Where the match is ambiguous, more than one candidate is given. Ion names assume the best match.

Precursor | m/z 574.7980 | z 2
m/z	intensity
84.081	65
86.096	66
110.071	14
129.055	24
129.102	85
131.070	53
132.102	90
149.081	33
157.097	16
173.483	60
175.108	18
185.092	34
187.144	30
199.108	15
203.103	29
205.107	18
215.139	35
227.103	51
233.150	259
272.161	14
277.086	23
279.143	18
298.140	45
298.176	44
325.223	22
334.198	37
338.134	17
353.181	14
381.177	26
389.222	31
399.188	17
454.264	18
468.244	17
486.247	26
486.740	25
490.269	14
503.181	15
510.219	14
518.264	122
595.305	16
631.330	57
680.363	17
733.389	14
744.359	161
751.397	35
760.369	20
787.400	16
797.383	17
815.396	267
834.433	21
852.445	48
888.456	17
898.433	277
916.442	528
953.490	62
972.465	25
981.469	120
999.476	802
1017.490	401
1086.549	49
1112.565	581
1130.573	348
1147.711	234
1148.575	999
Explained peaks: 132.10 [y1 +L] | 233.15 [y2 +T] | 334.20 [y3 +T] | 631.33 [y6 +PEA] | 760.37 [y7 +E] | 389.22 [b3 +KLM[Oxidation]] | 518.26 [b4 +E] | 744.36 [b6 +PE] | 815.40 [b7 +A] | 916.44 [b8 +T] | 1017.49 [b9 +T] | 215.14 [y2-H2O] | 325.22 [b3-CH4SO] | 454.26 [b4-CH4SO] | 680.36 [b6-CH4SO] | 751.40 [b7-CH4SO] | 797.38 [b7-H2O] | 852.45 [b8-CH4SO] | 898.43 [b8-H2O] | 953.49 [b9-CH4SO] | 999.48 [b9-H2O] | 490.27 [a4] | 787.40 [a7] | 175.11 [internal TT-CO] | 185.09 [internal TT-H2O] | 199.11 [internal EP-CO] | 203.10 [internal TT] | 227.10 [internal EP] | 277.09 [internal M[Oxidation]E] | 298.14 [internal PEA] | 399.19 [internal PEAT] | 503.18 [internal M[Oxidation]EPE] | 84.08 [immonium K-NH3] | 86.10 [immonium L/I]
Hits:
1. KLM[Oxidation]EPEATTL, probability 99%
Mods: oxidation on M3
Calculated monoisotopic mass: 1147.5795 Da
Error: +1.7 ppm
Matched intensity: 56%
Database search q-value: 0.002
Observed mass: 1147.581 Da
Order taken from the database: K1-M3, P5-E6

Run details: Derived from Homo sapiens. Conditions of this sample: run type: fraction series; strain: SK-N-MC expressing HLA-A*02:01; material: cells; health: Ewing sarcoma; treatment: untreated; extract: HLA class I peptides (bb7.2 immunoprecipitation); fraction: 8. The peptides were measured without protease digestion. Instrument for these spectra: Orbitrap Fusion.